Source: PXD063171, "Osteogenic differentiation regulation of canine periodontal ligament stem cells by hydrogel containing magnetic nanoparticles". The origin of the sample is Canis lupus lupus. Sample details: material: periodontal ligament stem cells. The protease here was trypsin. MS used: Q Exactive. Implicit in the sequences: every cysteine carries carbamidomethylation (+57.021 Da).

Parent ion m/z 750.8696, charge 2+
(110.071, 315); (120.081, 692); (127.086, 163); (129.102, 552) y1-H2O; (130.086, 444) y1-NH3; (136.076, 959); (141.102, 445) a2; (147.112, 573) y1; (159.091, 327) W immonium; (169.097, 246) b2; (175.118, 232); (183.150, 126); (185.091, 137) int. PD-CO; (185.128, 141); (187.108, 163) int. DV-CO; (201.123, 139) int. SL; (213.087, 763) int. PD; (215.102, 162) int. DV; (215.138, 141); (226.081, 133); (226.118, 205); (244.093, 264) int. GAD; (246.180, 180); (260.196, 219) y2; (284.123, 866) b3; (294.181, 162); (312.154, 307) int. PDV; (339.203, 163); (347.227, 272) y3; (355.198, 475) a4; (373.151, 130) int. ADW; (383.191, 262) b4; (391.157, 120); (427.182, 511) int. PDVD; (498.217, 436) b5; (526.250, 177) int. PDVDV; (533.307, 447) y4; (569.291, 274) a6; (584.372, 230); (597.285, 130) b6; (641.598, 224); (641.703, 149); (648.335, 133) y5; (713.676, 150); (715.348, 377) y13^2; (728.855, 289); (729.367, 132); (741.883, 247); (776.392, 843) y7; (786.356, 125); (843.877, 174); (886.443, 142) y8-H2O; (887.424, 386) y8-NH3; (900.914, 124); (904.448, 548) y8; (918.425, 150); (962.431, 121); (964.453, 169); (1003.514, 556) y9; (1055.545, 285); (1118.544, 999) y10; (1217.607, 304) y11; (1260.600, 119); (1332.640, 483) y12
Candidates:
1. APDVDVQGADWSLK [confident]
Chemical formula: C66H101N17O23
Monoisotopic mass: 1499.7256 Da
Precursor mass error: -0.6 ppm
Matched intensity: 68%
Precursor neutral mass: 1499.725 Da
Order not shown by the fragments: G8-A9